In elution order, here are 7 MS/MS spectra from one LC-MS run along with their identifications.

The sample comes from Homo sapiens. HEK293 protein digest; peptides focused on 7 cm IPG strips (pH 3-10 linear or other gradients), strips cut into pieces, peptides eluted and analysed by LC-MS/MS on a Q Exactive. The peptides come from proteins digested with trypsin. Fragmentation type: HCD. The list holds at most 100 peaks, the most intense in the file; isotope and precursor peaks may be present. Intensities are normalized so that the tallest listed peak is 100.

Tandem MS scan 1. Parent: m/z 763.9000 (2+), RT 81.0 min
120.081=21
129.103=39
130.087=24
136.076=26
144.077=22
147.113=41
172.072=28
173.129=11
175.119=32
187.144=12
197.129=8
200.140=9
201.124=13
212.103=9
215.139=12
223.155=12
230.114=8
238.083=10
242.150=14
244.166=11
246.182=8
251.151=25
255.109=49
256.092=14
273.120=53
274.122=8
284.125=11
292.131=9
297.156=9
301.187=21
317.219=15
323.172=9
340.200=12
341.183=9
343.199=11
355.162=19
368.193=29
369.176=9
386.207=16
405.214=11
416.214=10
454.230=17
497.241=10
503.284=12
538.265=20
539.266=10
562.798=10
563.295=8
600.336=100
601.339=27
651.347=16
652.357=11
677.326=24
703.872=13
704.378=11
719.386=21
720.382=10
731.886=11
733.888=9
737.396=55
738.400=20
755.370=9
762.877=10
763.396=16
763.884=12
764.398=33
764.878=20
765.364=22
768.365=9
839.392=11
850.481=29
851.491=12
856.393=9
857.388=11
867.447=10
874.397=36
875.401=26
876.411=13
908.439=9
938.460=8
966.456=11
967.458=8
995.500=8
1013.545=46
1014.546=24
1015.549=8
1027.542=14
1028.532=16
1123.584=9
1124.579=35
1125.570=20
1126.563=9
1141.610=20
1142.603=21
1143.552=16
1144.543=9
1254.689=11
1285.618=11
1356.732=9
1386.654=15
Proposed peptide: (carb)-QTIQYIHPADAVK
ID confidence: 99%
Competing matches: nothing close
Modified residues: carbamylation on the N-terminus
Precursor neutral mass: 1525.785 Da
Annotation:
129.103	y1-H2O+
130.087	y1-NH3+
136.076	Y immonium
144.077	a1+
147.113	y1+
172.072	b1+
187.144	internal TI-CO
197.129	internal TI-H2O
215.139	internal TI
223.155	internal IH-CO
242.150	internal IQ
246.182	y2+
251.151	internal IH
255.109	b2-H2O+
256.092	b2-NH3+
273.120	b2+
274.122	b2+ iso1
284.125	internal PAD
292.131	internal QY
317.219	y3+
343.199	internal TIQ
355.162	internal PADA
368.193	b3-H2O+
369.176	b3-NH3+
386.207	b3+
405.214	internal IQY
454.230	internal PADAV
497.241	b4-NH3+
503.284	y5+
600.336	y6+
601.339	y6+ iso1
677.326	b5+
719.386	y7-H2O+
737.396	y7+
738.400	y7+ iso1
850.481	y8+
851.491	y8+ iso1
1013.545	y9+
1014.546	y9+ iso1
1015.549	y9+ iso2
1123.584	y10-H2O+
1124.579	y10-NH3+
1141.610	y10+
1254.689	y11+

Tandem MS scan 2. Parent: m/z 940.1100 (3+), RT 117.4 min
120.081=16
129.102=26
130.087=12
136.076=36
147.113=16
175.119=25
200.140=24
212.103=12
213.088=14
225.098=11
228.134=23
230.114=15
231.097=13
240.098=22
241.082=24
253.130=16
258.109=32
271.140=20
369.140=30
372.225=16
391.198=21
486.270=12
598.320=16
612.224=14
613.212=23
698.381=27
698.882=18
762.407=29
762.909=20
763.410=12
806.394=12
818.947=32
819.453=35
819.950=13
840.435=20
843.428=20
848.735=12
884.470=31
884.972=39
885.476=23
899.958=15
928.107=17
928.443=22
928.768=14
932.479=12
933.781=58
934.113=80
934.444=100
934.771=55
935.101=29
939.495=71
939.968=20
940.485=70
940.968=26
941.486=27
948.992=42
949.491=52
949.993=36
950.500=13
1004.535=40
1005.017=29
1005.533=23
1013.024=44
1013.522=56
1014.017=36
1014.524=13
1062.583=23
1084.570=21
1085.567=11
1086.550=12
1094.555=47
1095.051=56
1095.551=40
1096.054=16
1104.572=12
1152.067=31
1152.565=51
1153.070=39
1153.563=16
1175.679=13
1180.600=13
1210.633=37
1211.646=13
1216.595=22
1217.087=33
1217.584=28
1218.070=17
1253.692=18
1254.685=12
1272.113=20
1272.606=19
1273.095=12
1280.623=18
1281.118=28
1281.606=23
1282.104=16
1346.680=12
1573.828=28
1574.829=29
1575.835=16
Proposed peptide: QEQEDYQEMLQSLAQRPAPANTNR isolated at M+1
ID confidence: 90%
Competing matches: nothing close
Modified residues: none
Precursor neutral mass: 2817.308 Da (M+1 peak)
Annotation:
136.076	Y immonium
175.119	y1+
230.114	a2+
240.098	b2-H2O+
241.082	b2-NH3+
258.109	b2+
369.140	b3-NH3+
598.320	y11++
612.224	b5-H2O+
613.212	b5-NH3+
698.381	y13++
698.882	y13++ iso1
762.407	y14++
762.909	y14++ iso1
763.410	y14++ iso2
818.947	y15++
819.453	y15++ iso1
819.950	y15++ iso2
840.435	y8+
884.470	y16++
884.972	y16++ iso1
885.476	y16++ iso2
933.781	precursor-H2O+++
934.113	precursor-H2O+++ iso1
934.444	precursor-H2O+++ iso2
934.771	precursor-H2O+++ iso3
948.992	y17++
949.491	y17++ iso1
949.993	y17++ iso2
950.500	y17++ iso3
1013.024	y18++
1013.522	y18++ iso1
1014.017	y18++ iso2
1014.524	y18++ iso3
1094.555	y19++
1095.051	y19++ iso1
1095.551	y19++ iso2
1096.054	y19++ iso3
1152.067	y20++
1152.565	y20++ iso1
1153.070	y20++ iso2
1153.563	y20++ iso3
1216.595	y21++
1217.087	y21++ iso1
1217.584	y21++ iso2
1272.113	y22-NH3++
1272.606	y22-NH3++ iso1
1280.623	y22++
1281.118	y22++ iso1

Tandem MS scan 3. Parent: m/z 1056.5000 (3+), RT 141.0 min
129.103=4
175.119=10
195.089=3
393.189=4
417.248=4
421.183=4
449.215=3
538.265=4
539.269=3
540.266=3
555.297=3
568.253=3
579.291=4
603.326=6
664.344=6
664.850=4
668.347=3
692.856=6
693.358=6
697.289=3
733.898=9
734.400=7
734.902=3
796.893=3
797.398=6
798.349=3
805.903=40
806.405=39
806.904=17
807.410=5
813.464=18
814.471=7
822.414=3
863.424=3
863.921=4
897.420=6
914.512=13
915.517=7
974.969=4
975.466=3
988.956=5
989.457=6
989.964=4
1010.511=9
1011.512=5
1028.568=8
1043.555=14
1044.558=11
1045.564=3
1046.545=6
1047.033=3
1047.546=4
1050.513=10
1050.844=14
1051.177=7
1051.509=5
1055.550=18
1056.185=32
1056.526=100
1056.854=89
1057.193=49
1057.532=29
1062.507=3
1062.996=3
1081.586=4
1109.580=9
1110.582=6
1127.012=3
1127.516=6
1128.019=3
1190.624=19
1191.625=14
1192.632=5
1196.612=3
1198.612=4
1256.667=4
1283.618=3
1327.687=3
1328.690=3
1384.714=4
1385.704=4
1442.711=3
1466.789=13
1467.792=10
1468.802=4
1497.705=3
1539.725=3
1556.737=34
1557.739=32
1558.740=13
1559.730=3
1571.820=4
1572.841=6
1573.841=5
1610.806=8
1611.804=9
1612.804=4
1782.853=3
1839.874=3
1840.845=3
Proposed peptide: RFSFSGNTLVSSSADPEGHFETPIWIER isolated at M+1
ID confidence: 90%
Competing matches: nothing close
Modified residues: none
Precursor neutral mass: 3166.478 Da (M+1 peak)
Annotation:
175.119	y1+
195.089	internal GH
417.248	y3+
421.183	internal PEGH
449.215	b8++
555.297	b10++
568.253	internal PEGHF
603.326	y4+
664.344	y10++
664.850	y10++ iso1
692.856	y11++
693.358	y11++ iso1
796.893	y13-H2O++
797.398	y13-NH3++
805.903	y13++
806.405	y13++ iso1
806.904	y13++ iso2
807.410	y13++ iso3
813.464	y6+
814.471	y6+ iso1
863.424	y14++
863.921	y14++ iso1
897.420	b8+
914.512	y7+
915.517	y7+ iso1
988.956	b19++
989.457	b19++ iso1
989.964	b19++ iso2
1010.511	b9+
1011.512	b9+ iso1
1043.555	y8+
1044.558	y8+ iso1
1045.564	y8+ iso2
1050.513	precursor-NH3+++
1050.844	precursor-NH3+++ iso1
1051.177	precursor-NH3+++ iso2
1051.509	precursor-NH3+++ iso3
1056.185	precursor+++
1056.526	precursor+++ iso1
1056.854	precursor+++ iso2
1057.193	precursor+++ iso3
1062.507	b20++
1081.586	a10+
1109.580	b10+
1110.582	b10+ iso1
1127.012	b21++
1127.516	b21++ iso1
1128.019	b21++ iso2
1190.624	y9+
1191.625	y9+ iso1
1192.632	y9+ iso2
1196.612	b11+
1327.687	y10+
1328.690	y10+ iso1
1384.714	y11+
1539.725	b15-NH3+
1556.737	b15+
1557.739	b15+ iso1
1558.740	b15+ iso2
1610.806	y13+
1611.804	y13+ iso1
1612.804	y13+ iso2
1782.853	b17+
1839.874	b18+

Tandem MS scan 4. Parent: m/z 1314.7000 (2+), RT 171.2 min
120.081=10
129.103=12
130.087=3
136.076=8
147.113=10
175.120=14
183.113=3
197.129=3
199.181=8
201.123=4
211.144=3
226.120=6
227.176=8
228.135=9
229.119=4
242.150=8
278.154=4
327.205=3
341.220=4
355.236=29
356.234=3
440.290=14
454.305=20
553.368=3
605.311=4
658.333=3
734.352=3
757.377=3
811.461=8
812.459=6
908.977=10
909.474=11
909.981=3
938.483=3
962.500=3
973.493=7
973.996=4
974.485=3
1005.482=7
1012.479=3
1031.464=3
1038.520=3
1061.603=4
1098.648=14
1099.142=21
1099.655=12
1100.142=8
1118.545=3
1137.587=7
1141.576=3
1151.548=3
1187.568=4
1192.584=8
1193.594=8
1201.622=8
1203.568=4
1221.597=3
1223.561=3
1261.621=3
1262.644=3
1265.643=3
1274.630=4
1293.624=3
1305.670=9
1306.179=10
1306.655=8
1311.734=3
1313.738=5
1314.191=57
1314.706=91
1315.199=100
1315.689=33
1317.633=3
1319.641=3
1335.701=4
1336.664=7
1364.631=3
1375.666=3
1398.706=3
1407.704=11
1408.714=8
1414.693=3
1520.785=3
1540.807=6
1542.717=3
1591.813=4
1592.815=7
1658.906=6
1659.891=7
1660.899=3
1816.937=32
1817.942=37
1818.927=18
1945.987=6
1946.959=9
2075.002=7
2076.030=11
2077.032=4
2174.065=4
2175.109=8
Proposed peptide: LLQVVEEPQALAAFLRDEQAQMK isolated at M+1
ID confidence: 90%
Competing matches: nothing close
Modified residues: none
Precursor neutral mass: 2627.385 Da (M+1 peak)
Annotation:
120.081	F immonium
129.103	y1-H2O+
130.087	y1-NH3+
147.113	y1+
199.181	a2+
201.123	internal VE-CO
226.120	internal PQ
227.176	b2+
228.135	internal QV
229.119	internal VE
242.150	internal LQ
278.154	y2+
327.205	internal QVV
341.220	internal LQV
355.236	b3+
440.290	internal LQVV
454.305	b4+
553.368	b5+
605.311	y5+
734.352	y6+
811.461	b7+
812.459	b7+ iso1
908.977	y16++
909.474	y16++ iso1
909.981	y16++ iso2
973.493	y17++
973.996	y17++ iso1
1005.482	y8+
1118.545	y9+
1192.584	y21-NH3++
1265.643	y10+
1305.670	precursor-NH3++
1306.179	precursor-NH3++ iso1
1314.191	precursor++
1319.641	y11-NH3+
1336.664	y11+
1407.704	y12+
1408.714	y12+ iso1
1520.785	y13+
1591.813	y14+
1592.815	y14+ iso1
1816.937	y16+
1817.942	y16+ iso1
1945.987	y17+
2075.002	y18+
2174.065	y19+

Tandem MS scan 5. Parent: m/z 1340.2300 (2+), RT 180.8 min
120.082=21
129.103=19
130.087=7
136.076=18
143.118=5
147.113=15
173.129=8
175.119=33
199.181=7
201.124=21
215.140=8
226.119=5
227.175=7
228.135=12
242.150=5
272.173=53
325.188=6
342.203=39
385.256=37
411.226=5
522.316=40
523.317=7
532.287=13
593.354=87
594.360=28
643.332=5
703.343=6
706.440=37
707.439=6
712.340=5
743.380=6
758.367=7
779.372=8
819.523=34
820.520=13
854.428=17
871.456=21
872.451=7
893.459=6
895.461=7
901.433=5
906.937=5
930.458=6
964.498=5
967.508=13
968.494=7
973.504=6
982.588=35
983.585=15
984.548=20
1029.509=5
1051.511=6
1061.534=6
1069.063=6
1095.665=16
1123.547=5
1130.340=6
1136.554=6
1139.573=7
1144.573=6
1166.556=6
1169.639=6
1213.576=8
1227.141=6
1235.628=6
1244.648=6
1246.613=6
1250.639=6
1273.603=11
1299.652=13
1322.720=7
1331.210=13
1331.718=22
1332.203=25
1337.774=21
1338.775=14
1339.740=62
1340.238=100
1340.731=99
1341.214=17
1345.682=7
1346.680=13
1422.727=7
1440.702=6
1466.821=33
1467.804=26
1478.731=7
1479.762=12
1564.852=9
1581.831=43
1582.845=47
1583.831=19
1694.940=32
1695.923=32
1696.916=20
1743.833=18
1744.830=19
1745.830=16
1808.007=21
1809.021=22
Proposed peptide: LLDLSSNQLIDENQLYLIAHLPR isolated at M+1
ID confidence: 90%
Competing matches: nothing close
Modified residues: none
Precursor neutral mass: 2678.445 Da (M+1 peak)
Annotation:
136.076	Y immonium
173.129	internal LS-CO
175.119	y1+
199.181	a2+
201.124	internal LS
227.175	b2+
242.150	internal QL
272.173	y2+
342.203	b3+
385.256	y3+
522.316	y4+
523.317	y4+ iso1
593.354	y5+
594.360	y5+ iso1
706.440	y6+
707.439	y6+ iso1
819.523	y7+
820.520	y7+ iso1
854.428	b8-NH3+
871.456	b8+
967.508	b9-NH3+
982.588	y8+
983.585	y8+ iso1
984.548	b9+
1069.063	y18++
1095.665	y9+
1331.210	precursor-NH3++
1331.718	precursor-NH3++ iso1
1337.774	y11+
1338.775	y11+ iso1
1339.740	precursor++
1340.238	precursor++ iso1
1340.731	precursor++ iso2
1466.821	y12+
1581.831	y13+
1582.845	y13+ iso1
1694.940	y14+
1808.007	y15+
1809.021	y15+ iso1

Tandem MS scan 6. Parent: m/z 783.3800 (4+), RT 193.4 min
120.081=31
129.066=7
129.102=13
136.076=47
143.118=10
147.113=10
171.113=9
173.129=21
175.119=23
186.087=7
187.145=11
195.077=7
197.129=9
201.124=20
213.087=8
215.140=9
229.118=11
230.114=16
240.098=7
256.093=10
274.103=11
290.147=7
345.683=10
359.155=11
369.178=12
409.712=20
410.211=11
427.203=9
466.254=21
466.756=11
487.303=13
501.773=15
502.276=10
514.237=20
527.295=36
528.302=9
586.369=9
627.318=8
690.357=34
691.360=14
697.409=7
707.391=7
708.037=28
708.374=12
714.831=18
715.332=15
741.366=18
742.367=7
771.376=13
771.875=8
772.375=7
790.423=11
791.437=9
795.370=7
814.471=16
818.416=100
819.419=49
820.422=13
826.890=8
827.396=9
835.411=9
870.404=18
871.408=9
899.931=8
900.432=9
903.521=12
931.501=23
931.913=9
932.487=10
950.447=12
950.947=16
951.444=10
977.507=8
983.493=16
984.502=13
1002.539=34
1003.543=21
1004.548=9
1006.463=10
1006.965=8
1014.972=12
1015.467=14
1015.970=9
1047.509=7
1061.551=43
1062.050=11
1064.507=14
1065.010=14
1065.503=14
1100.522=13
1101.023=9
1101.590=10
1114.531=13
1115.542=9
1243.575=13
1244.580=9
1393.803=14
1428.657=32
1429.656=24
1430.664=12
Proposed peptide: RLEAGYQIAVETEQIGQEMLENLSHDR isolated at M+1
ID confidence: 90%
Competing matches: nothing close
Modified residues: none
Precursor neutral mass: 3129.491 Da (M+1 peak)
Annotation:
129.066	internal AG
136.076	Y immonium
143.118	internal AV-CO
171.113	internal AV
173.129	internal LS-CO
175.119	y1+
186.087	internal GQ
201.124	internal LS
229.118	internal VE
290.147	y2+
345.683	b6++
359.155	internal TEQ
409.712	b7++
410.211	b7++ iso1
427.203	y3+
466.254	b8++
466.756	b8++ iso1
501.773	b9++
502.276	b9++ iso1
514.237	y4+
527.295	b5+
528.302	b5+ iso1
627.318	y5+
690.357	b6+
691.360	b6+ iso1
714.831	y12++
715.332	y12++ iso1
741.366	y6+
742.367	y6+ iso1
771.376	y13++
771.875	y13++ iso1
772.375	y13++ iso2
790.423	a7+
818.416	b7+
819.419	b7+ iso1
820.422	b7+ iso2
826.890	y14-NH3++
827.396	y14-NH3++ iso1
835.411	y14++
870.404	y7+
871.408	y7+ iso1
899.931	y15++
900.432	y15++ iso1
931.501	b8+
950.447	y16++
950.947	y16++ iso1
951.444	y16++ iso2
983.493	y8+
984.502	y8+ iso1
1002.539	b9+
1003.543	b9+ iso1
1004.548	b9+ iso2
1006.463	y17-NH3++
1006.965	y17-NH3++ iso1
1014.972	y17++
1015.467	y17++ iso1
1015.970	y17++ iso2
1064.507	y18++
1065.010	y18++ iso1
1065.503	y18++ iso2
1114.531	y9+
1115.542	y9+ iso1
1243.575	y10+
1244.580	y10+ iso1
1428.657	y12+
1429.656	y12+ iso1
1430.664	y12+ iso2

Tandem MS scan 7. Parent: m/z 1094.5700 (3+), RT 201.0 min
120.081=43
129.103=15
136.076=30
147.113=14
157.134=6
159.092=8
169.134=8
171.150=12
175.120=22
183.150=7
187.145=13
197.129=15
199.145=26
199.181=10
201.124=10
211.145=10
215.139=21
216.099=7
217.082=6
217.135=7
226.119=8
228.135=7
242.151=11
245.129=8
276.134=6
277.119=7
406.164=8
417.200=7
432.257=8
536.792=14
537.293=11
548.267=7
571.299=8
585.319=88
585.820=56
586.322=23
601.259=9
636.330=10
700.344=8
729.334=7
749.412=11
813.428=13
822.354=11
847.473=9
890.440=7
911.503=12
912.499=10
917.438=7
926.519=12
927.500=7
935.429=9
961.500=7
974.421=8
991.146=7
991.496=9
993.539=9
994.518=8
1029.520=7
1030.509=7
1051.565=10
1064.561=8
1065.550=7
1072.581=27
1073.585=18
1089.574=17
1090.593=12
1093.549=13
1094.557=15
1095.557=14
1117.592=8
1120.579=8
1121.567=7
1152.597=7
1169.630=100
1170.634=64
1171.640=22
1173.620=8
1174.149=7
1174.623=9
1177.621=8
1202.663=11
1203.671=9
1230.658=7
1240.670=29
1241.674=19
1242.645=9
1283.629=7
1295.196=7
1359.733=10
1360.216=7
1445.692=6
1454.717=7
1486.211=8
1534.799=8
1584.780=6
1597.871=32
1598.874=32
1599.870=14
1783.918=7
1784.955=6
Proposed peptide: LTSDFEEILAQ(deam)LHWPFIAPPQSQTVGLSR
ID confidence: 95%
Competing matches: nothing close
Modified residues: deamidation on Q11
Precursor neutral mass: 3280.688 Da
Annotation:
120.081	F immonium
159.092	W immonium
175.120	y1+
187.145	a2+
197.129	b2-H2O+
201.124	internal TV
215.139	b2+
216.099	internal QS
217.135	internal PF-CO
226.119	internal PQ
245.129	internal PF
277.119	internal FE
406.164	internal FEE
417.200	b4+
432.257	y4+
536.792	y10++
537.293	y10++ iso1
585.319	y11++
585.820	y11++ iso1
586.322	y11++ iso2
822.354	b7+
847.473	y8+
917.438	b8-H2O+
935.429	b8+
1030.509	b9-H2O+
1072.581	y10+
1073.585	y10+ iso1
1117.592	y20++
1152.597	y11-NH3+
1169.630	y11+
1170.634	y11+ iso1
1171.640	y11+ iso2
1240.670	y12+
1241.674	y12+ iso1
1295.196	y23++
1359.733	y24++
1597.871	y15+
1598.874	y15+ iso1
1599.870	y15+ iso2